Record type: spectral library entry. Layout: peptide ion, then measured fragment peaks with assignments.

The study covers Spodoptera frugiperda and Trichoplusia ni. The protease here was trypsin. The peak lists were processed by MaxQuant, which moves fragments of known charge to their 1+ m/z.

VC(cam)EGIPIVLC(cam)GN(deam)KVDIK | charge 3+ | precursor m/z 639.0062
[120.081]=3.0
[129.102]=7.9 "y1-H2O"
[130.086]=2.1 "y1-NH3"
[133.043]=1.5 "immonium C(cam)"
[136.076]=3.7
[143.118]=3.0
[147.113]=11.7 "y1"
[156.161]=1.6
[159.091]=2.2
[173.093]=1.9
[175.119]=6.8
[183.149]=14.0 "internal IP-CO"
[185.165]=4.0 "internal IV-CO"
[187.071]=2.4 "internal EG"
[190.764]=1.8
[197.130]=1.7
[201.122]=2.4
[211.144]=13.1 "internal IP"
[213.087]=2.4
[213.160]=2.3 "internal IV"
[232.113]=3.9 "a2"
[242.153]=2.2
[242.186]=2.0 "y2-H2O"
[243.079]=7.1
[254.149]=2.0
[260.107]=14.3 "b2"
[260.197]=25.0 "y2"
[270.109]=2.6
[290.081]=8.1 "internal C(cam)E"
[310.213]=14.9 "internal PIV"
[328.114]=2.6
[347.102]=24.4 "internal C(cam)EG"
[362.156]=2.7
[375.223]=2.6 "y3"
[385.136]=14.5
[423.293]=3.4
[427.218]=3.2
[432.194]=8.2
[446.172]=7.5 "b4"
[460.186]=6.7 "internal C(cam)EGI"
[475.263]=9.5
[498.226]=2.0
[531.257]=2.8
[538.299]=7.7
[559.256]=4.3 "b5"
[573.815]=2.4 "y10++"
[574.329]=17.0
[651.386]=15.4
[675.280]=2.5
[679.878]=6.5
[763.936]=10.7 "y14++"
[764.427]=6.6
[769.401]=3.4
[770.376]=2.3
[774.444]=10.3 "y7"
[780.422]=22.8
[788.352]=6.4
[888.431]=2.3
[893.508]=2.7
[934.470]=25.1 "y8"
[936.463]=3.1
[950.531]=3.9
[982.556]=2.8
[1047.550]=31.0 "y9"
[1065.560]=2.7
[1097.561]=32.2
[1146.626]=24.3 "y10"
[1210.659]=2.9
[1231.554]=10.7
[1356.759]=100.0 "y12"
[1358.779]=3.2
Probability correct: 95%